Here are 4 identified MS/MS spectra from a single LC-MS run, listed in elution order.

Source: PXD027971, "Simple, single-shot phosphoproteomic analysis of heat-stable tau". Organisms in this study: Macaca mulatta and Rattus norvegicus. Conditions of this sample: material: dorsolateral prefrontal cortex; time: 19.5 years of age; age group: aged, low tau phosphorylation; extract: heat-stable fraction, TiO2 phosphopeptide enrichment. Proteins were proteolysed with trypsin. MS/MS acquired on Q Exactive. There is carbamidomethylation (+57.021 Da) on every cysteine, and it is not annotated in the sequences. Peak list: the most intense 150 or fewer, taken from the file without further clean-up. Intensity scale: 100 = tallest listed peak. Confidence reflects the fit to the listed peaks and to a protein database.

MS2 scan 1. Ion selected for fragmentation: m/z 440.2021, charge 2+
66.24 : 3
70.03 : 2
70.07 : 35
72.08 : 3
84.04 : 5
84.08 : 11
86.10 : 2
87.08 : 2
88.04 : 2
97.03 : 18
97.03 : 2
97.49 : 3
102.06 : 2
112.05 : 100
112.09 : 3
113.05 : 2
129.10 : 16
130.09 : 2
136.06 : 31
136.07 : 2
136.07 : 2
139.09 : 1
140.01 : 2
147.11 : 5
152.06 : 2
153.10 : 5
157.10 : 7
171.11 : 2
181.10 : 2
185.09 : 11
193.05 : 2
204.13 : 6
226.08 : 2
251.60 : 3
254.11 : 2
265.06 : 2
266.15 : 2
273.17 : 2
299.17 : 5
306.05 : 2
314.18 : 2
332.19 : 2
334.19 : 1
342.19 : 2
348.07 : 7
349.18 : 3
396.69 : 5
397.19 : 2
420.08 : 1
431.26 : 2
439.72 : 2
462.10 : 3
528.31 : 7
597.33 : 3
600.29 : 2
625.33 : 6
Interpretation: SPS[+79.9663]PVQGK, 99%
Ions assigned: 147.11 (y1+); 204.13 (y2+); 332.19 (y3+); 431.26 (y4+); 528.31 (y5+); 396.69 (y7++); 185.09 (b2+); 129.10 (y1-H2O+); 130.09 (y1-NH3+); 314.18 (y3-H2O+); 597.33 (y6-H3PO4+); 299.17 (y6-H3PO4++); 254.11 (b3-H3PO4+); 157.10 (a2+); 70.07 (imm P); 72.08 (imm V); 84.04 (imm Q-NH3); 84.08 (imm K-NH3); 397.19 (y7++ isotope)

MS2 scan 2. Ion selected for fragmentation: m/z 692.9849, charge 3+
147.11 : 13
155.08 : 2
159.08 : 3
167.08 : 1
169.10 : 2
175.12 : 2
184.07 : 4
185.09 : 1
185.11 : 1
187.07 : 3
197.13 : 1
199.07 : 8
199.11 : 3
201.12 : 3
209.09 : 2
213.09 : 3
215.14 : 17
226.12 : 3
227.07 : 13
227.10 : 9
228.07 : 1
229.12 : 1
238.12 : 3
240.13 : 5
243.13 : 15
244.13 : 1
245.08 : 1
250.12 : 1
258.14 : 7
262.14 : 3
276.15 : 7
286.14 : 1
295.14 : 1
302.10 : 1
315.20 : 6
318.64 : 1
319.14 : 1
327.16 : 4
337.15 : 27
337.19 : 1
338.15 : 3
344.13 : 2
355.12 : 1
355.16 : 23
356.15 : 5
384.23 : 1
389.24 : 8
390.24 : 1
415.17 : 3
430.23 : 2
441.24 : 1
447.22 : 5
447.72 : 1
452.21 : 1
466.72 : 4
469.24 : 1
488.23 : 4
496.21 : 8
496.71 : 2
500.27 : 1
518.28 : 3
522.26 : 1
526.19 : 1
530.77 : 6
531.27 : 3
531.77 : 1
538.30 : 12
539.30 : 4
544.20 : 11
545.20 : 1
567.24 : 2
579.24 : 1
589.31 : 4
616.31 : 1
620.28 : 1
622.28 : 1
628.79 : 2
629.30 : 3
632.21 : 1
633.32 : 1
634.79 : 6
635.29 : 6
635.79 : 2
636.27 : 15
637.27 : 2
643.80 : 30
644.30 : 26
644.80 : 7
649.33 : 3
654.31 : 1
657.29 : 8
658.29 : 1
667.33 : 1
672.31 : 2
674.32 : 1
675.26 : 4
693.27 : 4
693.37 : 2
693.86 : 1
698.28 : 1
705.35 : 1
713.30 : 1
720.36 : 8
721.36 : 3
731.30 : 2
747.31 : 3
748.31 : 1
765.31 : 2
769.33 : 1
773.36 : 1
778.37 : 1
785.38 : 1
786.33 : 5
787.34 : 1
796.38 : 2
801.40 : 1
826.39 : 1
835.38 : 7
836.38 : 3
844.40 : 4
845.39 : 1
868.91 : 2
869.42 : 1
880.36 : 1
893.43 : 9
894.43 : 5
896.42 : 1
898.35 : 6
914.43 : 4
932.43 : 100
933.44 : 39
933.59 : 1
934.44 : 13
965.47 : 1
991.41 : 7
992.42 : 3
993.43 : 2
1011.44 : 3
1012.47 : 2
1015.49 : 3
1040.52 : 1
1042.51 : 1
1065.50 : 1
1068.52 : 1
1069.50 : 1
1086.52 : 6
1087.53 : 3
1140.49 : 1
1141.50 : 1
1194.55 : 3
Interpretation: LELDGEKETAPEEPGS[+79.9663]PAK, 99%
Ions assigned: 147.11 (y1+); 315.20 (y3+); 636.27 (y6+); 318.64 (y6++); 765.31 (y7+); 991.41 (y9+); 496.21 (y9++); 243.13 (b2+); 1015.49 (b9+); 1086.52 (b10+); 201.12 (y2-NH3+); 384.23 (y4-H3PO4+); 441.24 (y5-H3PO4+); 538.30 (y6-H3PO4+); 667.33 (y7-H3PO4+); 796.38 (y8-H3PO4+); 893.43 (y9-H3PO4+); 447.22 (y9-H3PO4++); 1194.55 (y12-H3PO4+); 868.91 (y17-H3PO4++); 896.42 (b8-H2O+); 1068.52 (b10-H2O+); 1069.50 (b10-NH3+); 215.14 (a2+); 286.14 (internal-LDG); 302.10 (internal-DGE); 356.15 (internal-PEE); 430.23 (internal-KETA); 488.23 (internal-EKET); 447.72 (y9-H3PO4++ isotope); 496.71 (y9++ isotope); 539.30 (y6-H3PO4+ isotope); 637.27 (y6+ isotope); 894.43 (y9-H3PO4+ isotope); 992.42 (y9+ isotope); 993.43 (y9+ 2nd isotope); 1087.53 (b10+ isotope)

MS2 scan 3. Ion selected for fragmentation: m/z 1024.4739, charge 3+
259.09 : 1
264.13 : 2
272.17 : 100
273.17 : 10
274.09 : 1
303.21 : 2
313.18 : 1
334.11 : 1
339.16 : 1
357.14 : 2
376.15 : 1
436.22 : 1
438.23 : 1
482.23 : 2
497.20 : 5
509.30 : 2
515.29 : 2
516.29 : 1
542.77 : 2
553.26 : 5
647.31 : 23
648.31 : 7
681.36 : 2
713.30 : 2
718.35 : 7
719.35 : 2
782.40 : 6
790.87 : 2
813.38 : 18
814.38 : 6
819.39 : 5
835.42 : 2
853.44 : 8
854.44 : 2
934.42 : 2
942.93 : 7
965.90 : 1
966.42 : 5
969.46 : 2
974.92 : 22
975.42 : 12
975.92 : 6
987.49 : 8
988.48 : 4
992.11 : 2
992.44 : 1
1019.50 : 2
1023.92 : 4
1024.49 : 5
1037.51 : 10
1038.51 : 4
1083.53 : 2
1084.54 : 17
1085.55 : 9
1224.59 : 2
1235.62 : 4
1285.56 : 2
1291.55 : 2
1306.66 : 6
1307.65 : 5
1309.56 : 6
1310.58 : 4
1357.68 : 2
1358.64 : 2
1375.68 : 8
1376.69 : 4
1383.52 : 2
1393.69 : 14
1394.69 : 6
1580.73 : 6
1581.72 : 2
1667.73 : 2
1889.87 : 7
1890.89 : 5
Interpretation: ATKPSPAEAPSPTASPSGDAS[+79.9663]PPATAPYDPR, 85%
Ions assigned: 272.17 (y2+); 647.31 (y5+); 718.35 (y6+); 819.39 (y7+); 987.49 (y9+); 1084.54 (y10+); 542.77 (y10++); 782.40 (b8+); 853.44 (b9+); 1037.51 (b11+); 1235.62 (b13+); 1306.66 (b14+); 1393.69 (b15+); 969.46 (y9-H2O+); 1224.59 (y12-H3PO4+); 1580.73 (y16-H3PO4+); 790.87 (y16-H3PO4++); 1285.56 (y26-NH3++); 835.42 (b9-H2O+); 1019.50 (b11-H2O+); 1375.68 (b15-H2O+); 1889.87 (b21-H3PO4+); 313.18 (internal-KPS); 357.14 (internal-PSGD); 376.15 (internal-PYD); 438.23 (internal-PPATA); 273.17 (y2+ isotope); 648.31 (y5+ isotope); 719.35 (y6+ isotope); 854.44 (b9+ isotope); 988.48 (y9+ isotope); 1038.51 (b11+ isotope); 1307.65 (b14+ isotope); 1376.69 (b15-H2O+ isotope); 1394.69 (b15+ isotope); 1890.89 (b21-H3PO4+ isotope)

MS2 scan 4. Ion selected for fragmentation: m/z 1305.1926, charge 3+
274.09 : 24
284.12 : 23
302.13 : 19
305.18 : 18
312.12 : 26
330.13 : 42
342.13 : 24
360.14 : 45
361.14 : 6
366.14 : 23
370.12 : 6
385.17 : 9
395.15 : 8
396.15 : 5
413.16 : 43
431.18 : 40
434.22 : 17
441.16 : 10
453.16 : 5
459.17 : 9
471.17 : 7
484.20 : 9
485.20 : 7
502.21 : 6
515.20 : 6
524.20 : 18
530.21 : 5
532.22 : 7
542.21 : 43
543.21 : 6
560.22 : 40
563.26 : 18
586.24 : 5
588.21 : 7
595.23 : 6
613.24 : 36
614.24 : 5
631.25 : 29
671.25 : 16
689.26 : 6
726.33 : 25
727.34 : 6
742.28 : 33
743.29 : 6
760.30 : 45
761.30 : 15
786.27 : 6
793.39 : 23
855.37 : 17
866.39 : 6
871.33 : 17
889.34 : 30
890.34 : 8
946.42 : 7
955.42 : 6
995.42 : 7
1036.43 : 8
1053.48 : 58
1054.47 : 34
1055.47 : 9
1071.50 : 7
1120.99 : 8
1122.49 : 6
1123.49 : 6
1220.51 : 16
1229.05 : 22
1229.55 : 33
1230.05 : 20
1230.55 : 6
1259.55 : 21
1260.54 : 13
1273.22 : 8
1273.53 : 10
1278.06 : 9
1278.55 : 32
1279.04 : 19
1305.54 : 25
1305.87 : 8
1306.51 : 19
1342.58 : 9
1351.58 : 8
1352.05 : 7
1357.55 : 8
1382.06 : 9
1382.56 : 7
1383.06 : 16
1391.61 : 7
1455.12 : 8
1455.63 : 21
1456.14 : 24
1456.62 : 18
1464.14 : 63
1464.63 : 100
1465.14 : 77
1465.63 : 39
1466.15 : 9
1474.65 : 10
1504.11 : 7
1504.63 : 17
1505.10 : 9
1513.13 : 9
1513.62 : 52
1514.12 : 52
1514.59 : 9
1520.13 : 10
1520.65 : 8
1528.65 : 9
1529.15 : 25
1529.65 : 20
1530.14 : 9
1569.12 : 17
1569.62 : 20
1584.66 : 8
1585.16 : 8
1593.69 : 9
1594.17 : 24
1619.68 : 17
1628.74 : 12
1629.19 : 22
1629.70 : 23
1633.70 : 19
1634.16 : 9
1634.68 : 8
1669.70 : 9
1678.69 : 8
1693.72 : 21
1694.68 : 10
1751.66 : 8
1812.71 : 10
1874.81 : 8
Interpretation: AETEEAEEPEEDGEEHICVSASKHS[+79.9663]PTEYEESAK, 95%
Ions assigned: 305.18 (y3+); 434.22 (y4+); 563.26 (y5+); 726.33 (y6+); 855.37 (y7+); 1053.48 (y9+); 1357.55 (y11+); 995.42 (y17++); 1278.06 (y22++); 1513.13 (y26++); 302.13 (b3+); 431.18 (b4+); 560.22 (b5+); 631.25 (b6+); 760.30 (b7+); 889.34 (b8+); 1036.43 (y9-NH3+); 1122.49 (y10-H3PO4+); 1259.55 (y11-H3PO4+); 1474.65 (y13-H3PO4+); 946.42 (y17-H3PO4++); 1071.50 (y19-H3PO4++); 1229.05 (y22-H3PO4++); 1464.14 (y26-H3PO4++); 1504.11 (y26-H2O++); 1504.63 (y26-NH3++); 1528.65 (y27-H3PO4++); 1569.12 (y27-NH3++); 284.12 (b3-H2O+); 413.16 (b4-H2O+); 542.21 (b5-H2O+); 613.24 (b6-H2O+); 742.28 (b7-H2O+); 871.33 (b8-H2O+); 1382.06 (b25-H3PO4++); 532.22 (a5+); 312.12 (internal-EEA-H2O); 330.13 (internal-EEA); 342.13 (internal-ETE-H2O); 360.14 (internal-ETE); 396.15 (internal-EEH); 459.17 (internal-EEAE); 471.17 (internal-PEED); 530.21 (internal-KHS[+79.9663]P); 361.14 (internal-ETE isotope); 614.24 (b6-H2O+ isotope); 743.29 (b7-H2O+ isotope); 761.30 (b7+ isotope); 890.34 (b8+ isotope); 1054.47 (y9+ isotope); 1055.47 (y9+ 2nd isotope); 1123.49 (y10-H3PO4+ isotope); 1229.55 (y22-H3PO4++ isotope); 1230.05 (y22-H3PO4++ 2nd isotope); 1230.55 (y22-H3PO4++ 3rd isotope); 1260.54 (y11-H3PO4+ isotope); 1382.56 (b25-H3PO4++ isotope); 1383.06 (b25-H3PO4++ 2nd isotope); 1529.15 (y27-H3PO4++ isotope); 1529.65 (y27-H3PO4++ 2nd isotope); 1530.14 (y27-H3PO4++ 3rd isotope); 1569.62 (y27-NH3++ isotope)